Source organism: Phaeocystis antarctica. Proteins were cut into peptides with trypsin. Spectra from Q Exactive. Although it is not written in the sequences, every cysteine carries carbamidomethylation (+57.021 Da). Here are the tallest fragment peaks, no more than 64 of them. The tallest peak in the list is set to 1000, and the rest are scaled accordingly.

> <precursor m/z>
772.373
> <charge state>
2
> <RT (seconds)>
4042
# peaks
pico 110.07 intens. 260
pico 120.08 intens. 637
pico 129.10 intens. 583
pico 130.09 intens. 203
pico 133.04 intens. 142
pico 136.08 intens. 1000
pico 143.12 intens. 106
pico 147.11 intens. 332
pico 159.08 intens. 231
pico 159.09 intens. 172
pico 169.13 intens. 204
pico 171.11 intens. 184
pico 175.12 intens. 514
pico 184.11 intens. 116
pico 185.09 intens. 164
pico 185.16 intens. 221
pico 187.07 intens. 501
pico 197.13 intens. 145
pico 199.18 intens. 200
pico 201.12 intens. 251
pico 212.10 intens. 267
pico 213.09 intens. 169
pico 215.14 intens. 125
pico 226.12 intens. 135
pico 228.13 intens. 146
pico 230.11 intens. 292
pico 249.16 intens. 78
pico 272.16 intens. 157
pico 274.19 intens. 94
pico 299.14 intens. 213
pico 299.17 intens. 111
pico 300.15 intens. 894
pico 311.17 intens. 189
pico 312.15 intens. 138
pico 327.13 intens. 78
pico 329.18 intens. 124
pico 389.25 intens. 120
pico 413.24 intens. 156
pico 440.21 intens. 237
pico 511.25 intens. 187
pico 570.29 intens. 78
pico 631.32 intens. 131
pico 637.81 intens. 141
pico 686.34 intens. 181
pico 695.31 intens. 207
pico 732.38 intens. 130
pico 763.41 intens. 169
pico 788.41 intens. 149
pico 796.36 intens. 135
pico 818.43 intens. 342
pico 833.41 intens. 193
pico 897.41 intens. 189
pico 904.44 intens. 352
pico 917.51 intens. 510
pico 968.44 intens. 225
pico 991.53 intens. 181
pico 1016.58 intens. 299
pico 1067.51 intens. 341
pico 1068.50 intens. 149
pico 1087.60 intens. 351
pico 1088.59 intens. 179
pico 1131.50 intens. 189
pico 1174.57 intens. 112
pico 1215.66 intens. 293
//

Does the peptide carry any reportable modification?
Modified: yes (oxidation on M11).

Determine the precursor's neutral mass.
By the relation M = (m/z − 1.00728) × 2, M is 1542.731 Da.

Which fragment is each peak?
175.12 y1 +R, 695.31 y5, 796.36 y6 +T, 897.41 y7 +T, 968.44 y8 +A, 1131.50 y9 +Y, 187.07 b2 +DA, 300.15 b3 +L, 413.24 b4 +L, 631.32 y5-CH4SO, 833.41 y7-CH4SO, 904.44 y8-CH4SO, 1067.51 y9-CH4SO, 159.08 a2, 272.16 a3, 120.08 Imm-F, 136.08 Imm-Y

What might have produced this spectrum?
DALLYATTPEM[Oxidation]FR (prob. 99%)